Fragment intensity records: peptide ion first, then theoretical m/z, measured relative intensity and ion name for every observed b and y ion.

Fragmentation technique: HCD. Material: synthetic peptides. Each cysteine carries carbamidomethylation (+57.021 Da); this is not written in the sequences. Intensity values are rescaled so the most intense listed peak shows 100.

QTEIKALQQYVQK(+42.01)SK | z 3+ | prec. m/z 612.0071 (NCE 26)
147.113	8	y1
230.114	12	b2
234.145	11	y2
266.658	3	y4^2
316.192	7	y5^2
392.732	3	b7^2
397.724	11	y6^2
404.250	21	y3
456.761	5	b8^2
461.753	5	y7^2
525.783	9	y8^2
532.309	66	y4
582.325	4	y9^2
600.335	78	b5
631.377	100	y5
681.891	31	y11^2
738.433	26	y12^2
784.456	10	b7
794.441	97	y6
802.954	62	y13^2
844.454	3	b14^2
853.478	30	y14^2
922.499	51	y7
1050.558	8	y8

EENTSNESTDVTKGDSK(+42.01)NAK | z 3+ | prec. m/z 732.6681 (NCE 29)
147.113	2	y1
218.150	8	y2
259.092	21	b2
332.193	8	y3
373.135	7	b3
445.241	9	y8^2
474.183	2	b4
495.764	12	y9^2
545.299	11	y10^2
589.330	16	y5
602.812	10	y11^2
653.336	14	y12^2
696.852	56	y13^2
704.357	6	y6
761.379	81	y7
818.395	71	y15^2
861.911	100	y16^2
889.474	13	y8
912.435	34	y17^2
969.456	43	y18^2
990.521	23	y9
1025.446	2	b19^2
1089.590	6	y10
1204.617	5	y11
1305.664	4	y12
1392.697	4	y13

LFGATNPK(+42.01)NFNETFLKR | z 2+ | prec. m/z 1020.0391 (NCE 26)
175.119	10	y1
416.298	5	y3
604.309	20	b6
718.388	45	y11^2
775.410	24	y12^2
825.934	31	y13^2
889.963	39	y15^2
907.500	17	y7
963.497	6	y16^2
1054.568	17	y8
1168.611	25	y9
1338.716	8	y10
1435.769	100	y11
1549.812	18	y12

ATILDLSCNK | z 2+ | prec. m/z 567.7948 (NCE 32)
147.113	3	y1
173.092	22	b2
261.156	11	y2
286.176	9	b3
399.260	3	b4
421.186	18	y3
481.752	1	y8^2
508.218	36	y4
514.287	3	b5
621.302	41	y5
736.329	98	y6
849.413	100	y7
962.498	31	y8
1063.545	1	y9